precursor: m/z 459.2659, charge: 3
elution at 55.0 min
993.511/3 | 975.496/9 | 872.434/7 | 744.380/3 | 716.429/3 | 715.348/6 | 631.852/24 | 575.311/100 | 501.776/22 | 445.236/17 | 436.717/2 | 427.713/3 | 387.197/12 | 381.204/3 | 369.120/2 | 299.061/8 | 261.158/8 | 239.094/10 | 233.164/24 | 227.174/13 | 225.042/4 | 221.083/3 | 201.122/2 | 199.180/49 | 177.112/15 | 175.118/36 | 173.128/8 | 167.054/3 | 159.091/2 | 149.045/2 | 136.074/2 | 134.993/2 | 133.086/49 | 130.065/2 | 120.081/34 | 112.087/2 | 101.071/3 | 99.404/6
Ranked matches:
1) LLFIQAFRPDR: 0.99
Theoretical neutral mass: 1374.7772 Da | Explained intensity: 71% | Source protein: Cytoplasmic dynein 1 heavy chain 1 (dync1h1.L, A0A1L8F9X9) | Location: 3989-3999 | Organism: Xenopus laevis | Precursor neutral mass: 1374.776 Da | Order not shown by the fragments: A6-R8, P9-D10
What each peak is:
Q immonium	101.071
R-NH3 immonium	112.087
F immonium	120.081
y1	175.118
a2	199.180
b2	227.174
internal LF-CO	233.164
internal LF	261.158
y6++	381.204
y3	387.197
y7-NH3++	436.717
y7++	445.236
y8++	501.776
y9++	575.311
y10++	631.852
y6-NH3	744.380
y7-NH3	872.434

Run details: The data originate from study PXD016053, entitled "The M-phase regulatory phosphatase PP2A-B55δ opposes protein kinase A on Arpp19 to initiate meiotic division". Biological source: Xenopus laevis. The study asks which phosphatase dephosphorylates Arpp19 at serine 109 to release Xenopus oocytes from prophase arrest in response to progesterone, and identifies PP2A-B55δ. Proteomic analysis by LC-MS/MS was used in support of this work. Protease: trypsin. Spectrometer: Q Exactive Plus.